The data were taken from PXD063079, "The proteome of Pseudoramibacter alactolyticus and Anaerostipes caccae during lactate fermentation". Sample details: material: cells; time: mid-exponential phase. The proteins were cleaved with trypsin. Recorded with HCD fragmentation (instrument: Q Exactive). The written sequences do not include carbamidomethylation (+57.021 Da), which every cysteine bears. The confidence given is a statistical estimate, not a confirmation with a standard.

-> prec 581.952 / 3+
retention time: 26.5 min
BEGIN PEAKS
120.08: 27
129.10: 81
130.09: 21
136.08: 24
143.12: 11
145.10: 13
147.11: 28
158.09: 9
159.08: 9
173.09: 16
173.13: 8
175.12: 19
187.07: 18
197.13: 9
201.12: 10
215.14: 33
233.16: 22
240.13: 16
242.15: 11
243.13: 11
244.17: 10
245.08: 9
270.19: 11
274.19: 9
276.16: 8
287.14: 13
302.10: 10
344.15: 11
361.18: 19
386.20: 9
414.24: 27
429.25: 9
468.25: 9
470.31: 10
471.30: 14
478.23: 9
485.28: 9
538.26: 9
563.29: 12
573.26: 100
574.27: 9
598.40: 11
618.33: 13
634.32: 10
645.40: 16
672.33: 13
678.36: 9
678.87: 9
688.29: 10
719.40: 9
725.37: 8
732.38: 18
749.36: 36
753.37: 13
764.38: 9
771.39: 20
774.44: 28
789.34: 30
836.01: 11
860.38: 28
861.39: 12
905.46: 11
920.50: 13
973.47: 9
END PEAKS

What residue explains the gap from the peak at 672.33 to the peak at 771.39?
Peak-to-peak difference 99.06; matches valine (V), residue mass 99.07.

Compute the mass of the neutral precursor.
1742.834 Da, where the mass equals 3 times (m/z − 1.00728).

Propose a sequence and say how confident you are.
EKDADLVLATDPDADR (prob. 0.99)

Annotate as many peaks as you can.
158.09 y1-NH3, 175.12 y1, 240.13 b2-H2O, 287.14 y5++, 302.10 int(DAD), 361.18 y3, 386.20 b7++, 478.23 y9-H2O++, 573.26 y5, 672.33 b6, 688.29 y6, 753.37 b7-H2O, 771.39 b7, 789.34 y7, 860.38 y8, 973.47 y9

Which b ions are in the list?
b6 and b7.

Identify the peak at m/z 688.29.
m/z 688.29 corresponds to y6, i.e. the last 6 residues (DPDADR), charge 1+.

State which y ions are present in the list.
y1, y3, y5, y6, y7, y8 and y9.